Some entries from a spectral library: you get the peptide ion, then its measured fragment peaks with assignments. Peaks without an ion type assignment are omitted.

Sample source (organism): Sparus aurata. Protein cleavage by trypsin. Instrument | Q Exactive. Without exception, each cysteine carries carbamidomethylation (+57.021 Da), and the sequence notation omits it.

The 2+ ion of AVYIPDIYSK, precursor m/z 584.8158
84.081 22 immonium K-NH3
86.097 100 immonium L/I
129.102 27 y1-H2O
130.086 15 y1-NH3
136.075 46 immonium Y
143.117 24 a2
147.112 26 y1
171.112 13 b2
183.148 3 IP-CO internal
185.091 3 PD-CO internal
201.122 11 DI-CO internal
211.143 3 IP internal
213.086 12 PD internal
229.117 4 DI internal
234.143 3 y2
326.169 9 IPD internal
334.174 10 b3
361.688 3 y6 2+
397.206 7 y3
489.232 3 YIPD internal
510.290 5 y4
722.368 27 y6
835.450 3 y7
998.514 3 y8
Certainty: confident, 99%

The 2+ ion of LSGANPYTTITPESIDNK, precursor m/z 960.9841
136.075 12 immonium Y
147.112 11 y1
173.128 8 a2
183.112 12 b2-H2O
201.123 13 b2
212.102 5 NP internal
215.138 8 TI internal
216.097 12 SGA internal
227.102 6 PE internal
233.127 18 PY-CO internal
240.133 16 b3-H2O
243.108 12 GAN internal
258.144 13 b3
261.123 14 PY internal
261.155 22 y2
301.186 9 a4
329.180 12 b4
330.140 27 SGAN internal
344.160 9 PYT-H2O internal
362.169 12 PYT internal
376.182 21 y3
415.228 10 a5
426.196 27 b5-NH3
443.223 28 b5
463.218 5 PYTT internal
489.266 6 y4
523.249 6 b6-NH3
540.278 6 b6
542.245 14 PESID internal
558.291 7 y5-H2O
576.296 24 y5
677.349 7 PYTTIT internal
686.314 7 b7-NH3
730.868 6 y13-H2O 2+
739.870 8 y13 2+
784.383 8 y7-H2O
785.367 6 y7-NH3
802.390 100 y7
885.426 6 y8-H2O
887.423 7 b9-H2O
903.437 70 y8
1016.523 19 y9
1117.569 36 y10
1218.615 41 y11
1381.676 13 y12
1460.718 7 y13-H2O
1478.730 74 y13
1592.768 5 y14
1593.781 7 y14 isotope
Certainty: confident, 99%

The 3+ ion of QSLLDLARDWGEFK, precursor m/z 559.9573
120.081 100 immonium F
129.102 60 y1-H2O
130.086 40 y1-NH3
147.112 57 y1
159.091 13 immonium W
173.128 13 SL-CO internal
188.102 8 a2
198.087 26 b2-H2O
199.071 7 b2-NH3
201.123 16 SL internal
216.097 7 b2
229.118 9 LD internal
276.170 9 y2-H2O
294.180 69 y2
311.170 12 b3-H2O
312.154 8 b3-NH3
342.201 8 LLD internal
456.256 8 DLAR internal
480.244 6 y4
497.768 9 b9-H2O 2+
504.747 7 y8 2+
539.281 21 b5-H2O
553.953 41 parent-H2O 3+
618.802 67 y10 2+
666.322 17 y5
675.344 48 y11 2+
683.839 29 b12-H2O 2+
731.886 15 y12 2+
775.401 9 y13 2+
775.903 9 y13 2+ isotope
1008.487 6 y8
1236.596 6 y10
Certainty: confident, 99%

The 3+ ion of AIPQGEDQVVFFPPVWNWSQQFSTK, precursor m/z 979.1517
248.160 13 y2
294.180 18 PPV internal
335.191 11 y3
412.181 16 PQGE internal
482.257 10 y4
527.207 16 PQGED internal
594.302 8 PPVWN internal
655.265 16 PQGEDQ internal
794.384 11 y13-NH3 2+
802.893 100 y13 2+
825.408 24 y7
938.458 12 b9
1011.484 14 y8
1037.520 13 b10
1125.525 18 y9
1184.597 11 b11
1311.607 21 y10
1331.657 8 b12
1507.723 26 y12
1604.781 40 y13
Certainty: confident, 99%

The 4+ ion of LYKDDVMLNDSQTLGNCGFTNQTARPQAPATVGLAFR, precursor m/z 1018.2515
332.099 3 GNC internal
458.223 4 KDDV internal
635.301 3 b5
692.391 5 y13 2+
734.368 11 b6
762.347 4 b13 2+
778.433 16 y15 2+
842.461 7 y16 2+
865.406 13 b7
899.487 11 y17 2+
931.528 9 y9
950.006 29 y18 2+
978.491 8 b8
1023.539 7 y19 2+
1024.043 11 y19 2+ isotope
1043.544 4 y20-NH3 2+
1052.051 44 y20 2+
1092.531 4 b9
1132.068 19 y21 2+
1180.576 4 y22-NH3 2+
1189.089 14 y22 2+
1207.548 5 b10
1209.083 10 y23-NH3 2+
1209.591 19 y23-NH3 2+ isotope
1217.598 57 y23 2+
1218.099 100 y23 2+ isotope
1227.677 9 y12
1265.617 5 y24-NH3 2+
1274.140 16 y24 2+
1324.656 7 y25 2+
1325.167 18 y25 2+ isotope
1432.212 4 y27 2+
1523.700 4 b13
Certainty: confident, 99%

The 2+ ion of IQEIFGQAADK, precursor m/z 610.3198
86.097 100 immonium L/I
101.071 7 immonium Q
102.055 8 immonium E
120.081 12 immonium F
129.102 12 y1-H2O
130.086 5 y1-NH3
143.081 2 AA internal
147.112 9 y1
214.154 3 a2
215.138 3 EI-CO internal
225.122 10 b2-NH3
233.164 4 IF-CO internal
240.097 3 QE-H2O internal
242.149 26 b2
243.133 3 EI internal
258.107 7 QE internal
261.159 3 IF internal
262.139 5 y2
333.154 4 FGQ internal
333.175 5 y3
354.164 4 b3-NH3
371.191 16 b3
404.213 7 y4
532.268 3 y5
544.770 7 y10-H2O 2+
589.292 15 y6
736.359 22 y7
831.430 2 y8-H2O
849.442 11 y8
960.473 5 y9-H2O
978.484 19 y9
1089.516 4 y10-NH3
Certainty: confident, 99%